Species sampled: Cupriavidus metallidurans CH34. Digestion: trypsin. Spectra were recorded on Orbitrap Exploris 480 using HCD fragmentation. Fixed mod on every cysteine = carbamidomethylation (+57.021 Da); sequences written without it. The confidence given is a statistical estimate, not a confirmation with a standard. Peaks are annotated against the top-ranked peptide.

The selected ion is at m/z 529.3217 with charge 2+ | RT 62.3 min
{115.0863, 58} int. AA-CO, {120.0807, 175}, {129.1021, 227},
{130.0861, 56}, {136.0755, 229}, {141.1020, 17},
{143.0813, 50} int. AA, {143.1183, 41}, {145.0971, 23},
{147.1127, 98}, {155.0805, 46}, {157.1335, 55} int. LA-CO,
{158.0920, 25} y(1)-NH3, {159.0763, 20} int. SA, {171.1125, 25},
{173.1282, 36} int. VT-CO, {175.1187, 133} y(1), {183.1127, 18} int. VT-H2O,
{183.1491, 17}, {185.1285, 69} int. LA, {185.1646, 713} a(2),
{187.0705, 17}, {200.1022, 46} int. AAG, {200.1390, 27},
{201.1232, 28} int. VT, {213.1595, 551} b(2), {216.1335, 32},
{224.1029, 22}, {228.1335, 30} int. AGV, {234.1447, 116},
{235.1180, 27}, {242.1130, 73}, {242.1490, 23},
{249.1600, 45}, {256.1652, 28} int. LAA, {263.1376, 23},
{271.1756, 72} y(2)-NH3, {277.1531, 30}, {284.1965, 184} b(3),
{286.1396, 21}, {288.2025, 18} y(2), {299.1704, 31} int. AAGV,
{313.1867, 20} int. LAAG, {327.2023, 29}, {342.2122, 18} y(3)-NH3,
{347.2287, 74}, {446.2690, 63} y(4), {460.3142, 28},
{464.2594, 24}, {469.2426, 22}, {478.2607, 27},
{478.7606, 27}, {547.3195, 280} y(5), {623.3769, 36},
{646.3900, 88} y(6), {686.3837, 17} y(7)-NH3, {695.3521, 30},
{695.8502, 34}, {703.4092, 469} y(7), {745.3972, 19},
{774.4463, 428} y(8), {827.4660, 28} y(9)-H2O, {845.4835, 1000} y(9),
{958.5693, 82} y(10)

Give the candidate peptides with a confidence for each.
#1 VLAAGVTSALR	0.99

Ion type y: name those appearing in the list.
y1, y2, y4, y5, y6, y7, y8, y9 and y10.